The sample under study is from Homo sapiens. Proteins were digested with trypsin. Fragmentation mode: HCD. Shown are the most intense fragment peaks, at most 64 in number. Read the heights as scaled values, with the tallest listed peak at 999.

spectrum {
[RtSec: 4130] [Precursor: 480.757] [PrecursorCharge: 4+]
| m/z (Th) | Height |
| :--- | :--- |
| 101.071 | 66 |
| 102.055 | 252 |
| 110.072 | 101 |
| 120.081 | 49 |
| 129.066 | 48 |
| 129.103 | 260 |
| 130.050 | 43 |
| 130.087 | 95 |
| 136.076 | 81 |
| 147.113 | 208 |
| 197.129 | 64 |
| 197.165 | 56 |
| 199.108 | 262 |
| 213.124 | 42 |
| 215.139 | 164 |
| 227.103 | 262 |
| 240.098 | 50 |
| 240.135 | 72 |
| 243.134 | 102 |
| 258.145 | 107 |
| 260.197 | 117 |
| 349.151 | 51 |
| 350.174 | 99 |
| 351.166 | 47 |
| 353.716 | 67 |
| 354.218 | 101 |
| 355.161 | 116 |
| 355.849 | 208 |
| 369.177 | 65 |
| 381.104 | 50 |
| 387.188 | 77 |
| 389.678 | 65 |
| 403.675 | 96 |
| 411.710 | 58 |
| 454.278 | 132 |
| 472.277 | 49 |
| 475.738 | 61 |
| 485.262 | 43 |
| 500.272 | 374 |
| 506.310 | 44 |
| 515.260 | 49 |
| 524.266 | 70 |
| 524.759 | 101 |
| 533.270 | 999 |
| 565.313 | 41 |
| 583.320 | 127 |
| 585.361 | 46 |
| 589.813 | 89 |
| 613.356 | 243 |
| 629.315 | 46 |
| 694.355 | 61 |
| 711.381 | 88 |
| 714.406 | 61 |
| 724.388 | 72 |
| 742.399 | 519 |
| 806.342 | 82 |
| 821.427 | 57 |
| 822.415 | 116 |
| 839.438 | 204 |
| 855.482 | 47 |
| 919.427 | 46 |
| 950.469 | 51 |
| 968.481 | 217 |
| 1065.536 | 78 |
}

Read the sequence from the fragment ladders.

The precursor appears at m/z 480.757 with charge 4+; its neutral mass is 1918.999 Da.

Here is the y series, read from the C-terminus and starting from water plus a proton (19.018):
y1 147.113: +128.095 = K
y2 260.197: +113.084 = L/I
y4 454.278: +194.081 = a gap that may be G + H (this step gives no order)
y5 583.320: +129.042 = E
y6 711.381: +128.061 = Q
y7 839.438: +128.057 = Q
y8 968.481: +129.043 = E
y9 1065.536: +97.055 = P
The whole peptide (MH+) lies 854.47 above the last y ion, matching a gap that this step does not resolve

b ions read from the N-terminal end; the starting point is a proton (1.007):
b2 258.145: +257.138 = a gap that may be E + K, or R + T (this step gives no order)
b3 387.188: +129.043 = tentatively E
b4 500.272: +113.084 = L/I
b5 613.356: +113.084 = L/I
b6 742.399: +129.043 = E
b7 855.482: +113.083 = L/I

What the steps support is [gap 257.138][gap 129.043]LLELPEQQE[gap 194.081]LK; they leave the rest open. Read L as L or I.

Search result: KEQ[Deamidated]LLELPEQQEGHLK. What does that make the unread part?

257.138: KE, 257.138 by calculation
129.043: Q[Deamidated], 129.043 by calculation
194.081: GH, 194.080 by calculation
Peptide mass: 1919.000 Da (calculated).

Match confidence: confident, 99%
Marked peaks: 101.07 imm(Q), 102.06 imm(E), 110.07 imm(H), 129.10 y1-H2O, 130.09 y1-NH3, 147.11 y1, 199.11 internal PE-CO, 215.14 internal Q[Deamidated]L-CO, 227.10 internal PE, 240.14 b2-H2O, 243.13 internal Q[Deamidated]L, 258.15 b2, 260.20 y2, 355.16 internal PEQ, 355.85 y9+++, 369.18 b3-H2O, 387.19 b3, 411.71 y7-NH3++, 454.28 y4, 472.28 a4, 475.74 y8-H2O++, 485.26 internal EQ[Deamidated]LL, 500.27 b4, 524.27 y9-H2O++, 524.76 y9-NH3++, 533.27 y9++, 565.31 y5-H2O, 583.32 y5, 585.36 a5, 589.81 y10++, 613.36 b5, 694.36 y6-NH3, 711.38 y6, 714.41 a6, 724.39 b6-H2O, 742.40 b6, 821.43 y7-H2O, 822.42 y7-NH3, 839.44 y7, 855.48 b7, 950.47 y8-H2O, 968.48 y8, 1065.54 y9